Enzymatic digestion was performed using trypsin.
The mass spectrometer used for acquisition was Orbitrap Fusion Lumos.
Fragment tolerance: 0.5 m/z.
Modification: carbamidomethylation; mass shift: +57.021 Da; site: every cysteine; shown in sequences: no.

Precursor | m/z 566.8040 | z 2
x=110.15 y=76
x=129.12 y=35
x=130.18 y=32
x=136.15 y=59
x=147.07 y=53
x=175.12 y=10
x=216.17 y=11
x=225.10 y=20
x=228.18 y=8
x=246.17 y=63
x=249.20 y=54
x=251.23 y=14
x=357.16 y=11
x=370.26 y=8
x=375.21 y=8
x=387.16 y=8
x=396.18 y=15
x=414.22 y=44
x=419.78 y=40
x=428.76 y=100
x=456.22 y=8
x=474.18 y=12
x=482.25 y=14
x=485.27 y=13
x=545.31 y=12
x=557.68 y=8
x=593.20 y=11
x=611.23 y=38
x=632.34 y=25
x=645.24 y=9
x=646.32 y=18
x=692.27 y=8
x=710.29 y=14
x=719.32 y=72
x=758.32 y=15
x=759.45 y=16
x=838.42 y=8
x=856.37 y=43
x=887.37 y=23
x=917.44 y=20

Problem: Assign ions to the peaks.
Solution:
- y1+ +K, 147.07
- y2+ +V, 246.17
- y3+ +E, 375.21
- y5+ +GL, 545.31
- y6+ +S, 632.34
- y7+ +S, 719.32
- y8+ +H, 856.37
- y8++, 428.76
- y9++ +L, 485.27
- b3+ +YLH, 414.22
- b6+ +SSG, 645.24
- b7+ +L, 758.32
- b8+ +E, 887.37
- y1-H2O+, 129.12
- y2-H2O+, 228.18
- y3-H2O+, 357.16
- y8-H2O+, 838.42
- b3-H2O+, 396.18
- a2+, 249.20
- prec-H2O++, 557.68
- imm. H, 110.15

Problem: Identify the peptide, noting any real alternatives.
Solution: YLHSSGLEVK
Confidence: 0.99

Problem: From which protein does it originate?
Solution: Putative virion structural protein 5 (SPN3US_0051, G5DEE4), residues 67 to 76.

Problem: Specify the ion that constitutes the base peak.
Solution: The ion observed at m/z 428.76 is y8++. It represents the last 8 residues (HSSGLEVK), charge 2+.